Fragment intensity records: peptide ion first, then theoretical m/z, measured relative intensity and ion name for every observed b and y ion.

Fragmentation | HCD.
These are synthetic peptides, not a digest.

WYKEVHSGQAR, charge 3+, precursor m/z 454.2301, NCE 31
175.1190 9 [y1]
246.1561 5 [y2]
259.6377 1 [y5^2+]
328.1672 31 [y6^2+]
350.1499 2 [b2]
374.2146 3 [y3]
377.7014 15 [y7^2+]
422.2110 3 [b6^2+]
431.2361 32 [y4]
442.2227 16 [y8^2+]
465.7271 1 [b7^2+]
506.2701 48 [y9^2+]
518.2681 100 [y5]
558.2671 1 [b9^2+]
587.8018 31 [y10^2+]
607.2875 4 [b4]
655.3270 48 [y6]
706.3559 1 [b5]
754.3954 23 [y7]
883.4380 25 [y8]
1011.5330 1 [y9]

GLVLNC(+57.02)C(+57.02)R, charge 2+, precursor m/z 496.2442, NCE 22
171.1128 23 [b2]
175.1190 3 [y1]
270.1812 52 [b3]
305.1152 1 [y4^2+]
335.1496 5 [y2]
361.6573 12 [y5^2+]
383.2653 9 [b4]
411.1915 48 [y6^2+]
467.7335 2 [y7^2+]
495.1802 19 [y3]
497.3082 2 [b5]
609.2232 80 [y4]
657.3389 1 [b6]
722.3073 100 [y5]
821.3757 33 [y6]

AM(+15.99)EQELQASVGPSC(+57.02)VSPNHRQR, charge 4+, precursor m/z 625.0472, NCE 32
175.1190 4 [y1]
219.0798 5 [b2]
303.1775 2 [y2]
348.1224 4 [b3]
446.5546 13 [y11^3+]
447.7363 5 [y7^2+]
465.5617 10 [y12^3+]
476.1810 6 [b4]
497.2705 4 [y8^2+]
577.2858 7 [y9^2+]
605.2236 24 [b5]
620.8018 17 [y10^2+]
669.3282 56 [y11^2+]
697.8389 100 [y12^2+]
718.3076 13 [b6]
747.3732 28 [y13^2+]
790.8892 35 [y14^2+]
807.4332 2 [y6]
826.4077 34 [y15^2+]
846.3662 6 [b7]
890.4370 6 [y16^2+]
917.4033 3 [b8]
1004.4354 2 [b9]

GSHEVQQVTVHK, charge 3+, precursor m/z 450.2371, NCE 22
145.0608 3 [b2]
147.1128 10 [y1]
242.6475 8 [y4^2+]
282.1197 4 [b3]
284.1717 13 [y2]
292.1818 3 [y5^2+]
319.6483 22 [b6^2+]
356.2110 11 [y6^2+]
383.2401 10 [y3]
383.6776 44 [b7^2+]
411.1623 5 [b4]
420.2403 5 [y7^2+]
433.2118 28 [b8^2+]
469.7745 5 [y8^2+]
483.7356 6 [b9^2+]
484.2878 100 [y4]
510.2307 17 [b5]
534.2958 8 [y9^2+]
583.3562 52 [y5]
601.7993 10 [b11^2+]
602.8253 9 [y10^2+]
638.2892 24 [b6]
711.4148 24 [y6]
766.3478 26 [b7]
865.4163 4 [b8]

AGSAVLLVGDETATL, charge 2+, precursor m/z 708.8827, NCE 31
129.0659 2 [b2]
132.1019 31 [y1]
216.0979 9 [b3]
233.1496 100 [y2]
287.1350 36 [b4]
304.1867 6 [y3]
386.2034 53 [b5]
405.2344 3 [y4]
499.2875 59 [b6]
612.3715 57 [b7]
706.3254 10 [y7]
711.4399 25 [b8]
768.4614 3 [b9]
805.3938 18 [y8]
883.4883 6 [b10]
918.4778 7 [y9]
1012.5309 7 [b11]
1113.5786 6 [b12]

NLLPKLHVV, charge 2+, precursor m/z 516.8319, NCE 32
118.0863 6 [y1]
217.1547 13 [y2]
228.1343 79 [b2]
341.2183 40 [b3]
346.7263 14 [y6^2+]
354.2136 23 [y3]
403.2683 11 [y7^2+]
408.7581 11 [b7^2+]
458.2924 3 [b8^2+]
459.8104 2 [y8^2+]
467.2976 11 [y4]
595.3926 5 [y5]
679.4501 2 [b6]
692.4454 100 [y6]
805.5294 29 [y7]
816.5090 13 [b7]

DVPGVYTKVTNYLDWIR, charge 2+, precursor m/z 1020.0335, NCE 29
175.1190 3 [y1]
369.1768 4 [b4]
468.2453 2 [b5]
474.2823 9 [y3]
589.3093 2 [y4]
704.8828 3 [y11^2+]
786.4145 6 [y12^2+]
865.4567 2 [y6]
912.9858 100 [y15^2+]
962.5200 13 [y16^2+]
979.4996 3 [y7]
1080.5472 11 [y8]
1179.6157 10 [y9]
1307.7107 7 [y10]
1408.7583 8 [y11]
1571.8217 7 [y12]

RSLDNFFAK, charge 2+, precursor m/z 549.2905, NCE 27
147.1128 73 [y1]
218.1499 81 [y2]
244.1404 1 [b2]
293.6508 1 [b5^2+]
357.2245 2 [b3]
365.2183 26 [y3]
367.1850 14 [b6^2+]
440.7192 13 [b7^2+]
472.2514 58 [b4]
476.2378 4 [b8^2+]
512.2867 6 [y4]
586.2944 47 [b5]
626.3297 39 [y5]
733.3628 100 [b6]
741.3566 2 [y6]
854.4407 2 [y7]
880.4312 74 [b7]
941.4727 6 [y8]
951.4683 77 [b8]

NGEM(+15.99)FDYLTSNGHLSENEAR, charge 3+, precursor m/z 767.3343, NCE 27
172.0717 24 [b2]
175.1190 5 [y1]
246.1561 19 [y2]
301.1143 38 [b3]
375.1987 2 [y3]
448.1497 15 [b4]
478.2332 7 [y8^2+]
489.2416 7 [y4]
506.7440 8 [y9^2+]
563.7654 8 [y10^2+]
595.2181 2 [b5]
607.2814 24 [y11^2+]
618.2842 5 [y5]
657.8053 70 [y12^2+]
705.3162 41 [y6]
714.3473 61 [y13^2+]
741.8013 1 [b13^2+]
795.8790 65 [y14^2+]
798.3434 1 [b14^2+]
818.4003 25 [y7]
853.3925 83 [y15^2+]
873.3083 2 [b7]
926.9266 100 [y16^2+]
955.4592 10 [y8]
986.3924 2 [b8]
1000.4443 61 [y17^2+]
1012.4807 11 [y9]
1064.9657 6 [y18^2+]
1093.4764 4 [y19^2+]
1126.5236 6 [y10]
1213.5557 11 [y11]
1314.6033 13 [y12]
1427.6874 3 [y13]

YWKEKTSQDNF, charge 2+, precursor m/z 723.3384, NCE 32
166.0863 23 [y1]
280.1292 19 [y2]
350.1499 83 [b2]
526.2640 13 [b8^2+]
548.7671 11 [y9^2+]
583.7775 19 [b9^2+]
607.2875 21 [b4]
641.8068 25 [y10^2+]
839.3893 31 [y7]
968.4319 57 [y8]
1051.5208 21 [b8]
1096.5270 100 [y9]

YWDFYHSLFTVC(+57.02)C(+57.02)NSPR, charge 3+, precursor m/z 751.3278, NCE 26
175.1190 2 [y1]
272.1717 10 [y2]
317.1423 2 [y5^2+]
350.1499 30 [b2]
359.2037 8 [y3]
397.1576 28 [y6^2+]
446.6918 9 [y7^2+]
465.1768 9 [b3]
473.2467 13 [y4]
497.2157 8 [y8^2+]
500.2034 3 [b7^2+]
556.7454 4 [b8^2+]
570.7499 6 [y9^2+]
612.2453 2 [b4]
630.2797 6 [b9^2+]
633.2773 32 [y5]
680.8035 9 [b10^2+]
730.3377 4 [b11^2+]
739.3374 10 [y12^2+]
775.3086 1 [b5]
793.3080 100 [y6]
810.3530 1 [b12^2+]
820.8690 5 [y13^2+]
892.3764 29 [y7]
894.4033 11 [y14^2+]
912.3675 4 [b6]
951.9167 78 [y15^2+]
990.9058 1 [b15^2+]
993.4241 28 [y8]
999.3995 4 [b7]
1044.9564 18 [y16^2+]
1112.4836 10 [b8]
1140.4924 13 [y9]
1253.5765 3 [y10]
1259.5520 11 [b9]
1340.6085 5 [y11]
1360.5997 6 [b10]
1459.6681 3 [b11]
1477.6675 1 [y12]